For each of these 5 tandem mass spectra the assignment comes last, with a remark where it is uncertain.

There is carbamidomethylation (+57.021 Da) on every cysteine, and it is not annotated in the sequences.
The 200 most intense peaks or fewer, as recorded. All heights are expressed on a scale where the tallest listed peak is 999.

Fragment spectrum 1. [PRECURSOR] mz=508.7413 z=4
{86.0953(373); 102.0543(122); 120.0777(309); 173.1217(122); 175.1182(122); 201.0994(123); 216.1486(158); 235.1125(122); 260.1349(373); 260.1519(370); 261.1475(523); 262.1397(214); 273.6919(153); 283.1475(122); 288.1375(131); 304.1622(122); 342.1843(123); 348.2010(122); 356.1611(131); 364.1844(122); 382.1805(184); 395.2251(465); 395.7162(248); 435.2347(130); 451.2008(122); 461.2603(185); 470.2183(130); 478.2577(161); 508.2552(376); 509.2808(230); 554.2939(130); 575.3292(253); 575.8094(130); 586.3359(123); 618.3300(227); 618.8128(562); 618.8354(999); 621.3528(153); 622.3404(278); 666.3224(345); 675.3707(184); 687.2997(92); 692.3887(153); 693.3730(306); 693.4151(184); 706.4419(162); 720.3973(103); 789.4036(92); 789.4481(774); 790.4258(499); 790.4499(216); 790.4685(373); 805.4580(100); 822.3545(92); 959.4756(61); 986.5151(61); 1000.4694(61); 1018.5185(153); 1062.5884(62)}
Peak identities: no ion series assigned
Putative peptide: no confident match

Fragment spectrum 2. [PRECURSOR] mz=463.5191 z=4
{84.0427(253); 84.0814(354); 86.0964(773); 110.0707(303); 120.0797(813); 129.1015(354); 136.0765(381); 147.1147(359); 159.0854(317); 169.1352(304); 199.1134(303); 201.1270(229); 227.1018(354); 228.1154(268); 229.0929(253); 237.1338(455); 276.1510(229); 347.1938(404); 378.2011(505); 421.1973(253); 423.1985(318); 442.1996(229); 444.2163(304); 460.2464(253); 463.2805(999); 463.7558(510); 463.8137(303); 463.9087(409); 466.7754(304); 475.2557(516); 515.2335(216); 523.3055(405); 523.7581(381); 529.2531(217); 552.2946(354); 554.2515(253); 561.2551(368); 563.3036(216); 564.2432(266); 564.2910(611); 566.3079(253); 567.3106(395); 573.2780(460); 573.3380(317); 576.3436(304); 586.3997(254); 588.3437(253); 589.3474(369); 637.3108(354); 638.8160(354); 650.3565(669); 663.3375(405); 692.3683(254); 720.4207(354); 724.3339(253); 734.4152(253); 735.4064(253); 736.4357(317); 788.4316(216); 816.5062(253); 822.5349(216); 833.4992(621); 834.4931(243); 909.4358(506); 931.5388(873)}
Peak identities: no ion series assigned
Putative peptide: no reliable match

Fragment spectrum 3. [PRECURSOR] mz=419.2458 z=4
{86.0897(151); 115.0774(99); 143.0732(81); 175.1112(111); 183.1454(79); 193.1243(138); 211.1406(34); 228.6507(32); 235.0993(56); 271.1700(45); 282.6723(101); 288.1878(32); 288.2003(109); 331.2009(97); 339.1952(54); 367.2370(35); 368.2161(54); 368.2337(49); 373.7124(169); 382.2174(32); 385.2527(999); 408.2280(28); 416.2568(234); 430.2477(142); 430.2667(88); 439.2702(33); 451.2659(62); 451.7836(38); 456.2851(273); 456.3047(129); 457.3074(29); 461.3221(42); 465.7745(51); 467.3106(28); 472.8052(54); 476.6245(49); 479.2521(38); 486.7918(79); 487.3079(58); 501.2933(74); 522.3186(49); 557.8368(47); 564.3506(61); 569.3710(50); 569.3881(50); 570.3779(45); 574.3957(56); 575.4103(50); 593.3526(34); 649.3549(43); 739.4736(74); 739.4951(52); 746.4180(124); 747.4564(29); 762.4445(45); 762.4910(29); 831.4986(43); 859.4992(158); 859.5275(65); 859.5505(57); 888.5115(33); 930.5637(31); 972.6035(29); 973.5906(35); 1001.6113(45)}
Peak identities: 385.2527 y3 | 456.2851 y4 | 288.2003 y2 | 143.0732 b2^2 | 569.3710 y5 | 368.2337 y3-17 | 557.8368 y10^2 | 271.1700 y2-17 | 439.2702 y4-17 | 228.6507 y4^2
Putative peptide: FHM[+15.9949]KVSVYPLAPLR
Assignment confidence: 0.50

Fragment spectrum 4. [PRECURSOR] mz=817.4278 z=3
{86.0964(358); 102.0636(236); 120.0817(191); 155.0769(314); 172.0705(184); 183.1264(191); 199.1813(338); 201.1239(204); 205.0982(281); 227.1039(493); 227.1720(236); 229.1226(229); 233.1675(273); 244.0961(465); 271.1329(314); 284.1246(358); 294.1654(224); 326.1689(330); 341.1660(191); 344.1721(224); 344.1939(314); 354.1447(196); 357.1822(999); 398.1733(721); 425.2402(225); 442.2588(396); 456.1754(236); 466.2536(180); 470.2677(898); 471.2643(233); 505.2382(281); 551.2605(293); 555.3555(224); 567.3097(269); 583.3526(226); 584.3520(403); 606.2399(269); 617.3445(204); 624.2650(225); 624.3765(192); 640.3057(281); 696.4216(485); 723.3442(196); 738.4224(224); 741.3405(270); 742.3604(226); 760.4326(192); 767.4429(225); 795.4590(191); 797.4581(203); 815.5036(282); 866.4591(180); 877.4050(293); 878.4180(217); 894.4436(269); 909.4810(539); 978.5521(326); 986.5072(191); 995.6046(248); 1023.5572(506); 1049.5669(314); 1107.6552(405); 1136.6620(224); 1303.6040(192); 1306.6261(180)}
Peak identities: no ion series assigned
Putative peptide: none found

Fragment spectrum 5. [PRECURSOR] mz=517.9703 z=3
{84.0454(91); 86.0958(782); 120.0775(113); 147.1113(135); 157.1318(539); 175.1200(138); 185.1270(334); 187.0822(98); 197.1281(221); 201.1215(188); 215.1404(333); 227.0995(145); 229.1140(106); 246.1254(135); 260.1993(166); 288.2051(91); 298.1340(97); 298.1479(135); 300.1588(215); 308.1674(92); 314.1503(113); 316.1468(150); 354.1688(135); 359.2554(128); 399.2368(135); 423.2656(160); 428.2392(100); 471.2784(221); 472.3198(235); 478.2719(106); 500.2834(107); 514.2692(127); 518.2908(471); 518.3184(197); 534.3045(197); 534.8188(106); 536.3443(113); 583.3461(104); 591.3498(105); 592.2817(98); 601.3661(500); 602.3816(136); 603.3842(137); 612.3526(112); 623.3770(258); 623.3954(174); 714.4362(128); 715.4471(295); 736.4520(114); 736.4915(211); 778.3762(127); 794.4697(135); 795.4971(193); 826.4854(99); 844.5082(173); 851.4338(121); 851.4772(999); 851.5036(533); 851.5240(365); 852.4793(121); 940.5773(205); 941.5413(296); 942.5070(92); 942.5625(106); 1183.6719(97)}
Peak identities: no ion series assigned
Putative peptide: unidentified

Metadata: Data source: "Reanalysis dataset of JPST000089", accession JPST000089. Organism(s): Homo sapiens. For digestion, trypsin was used. These spectra were measured on TripleTOF 5600.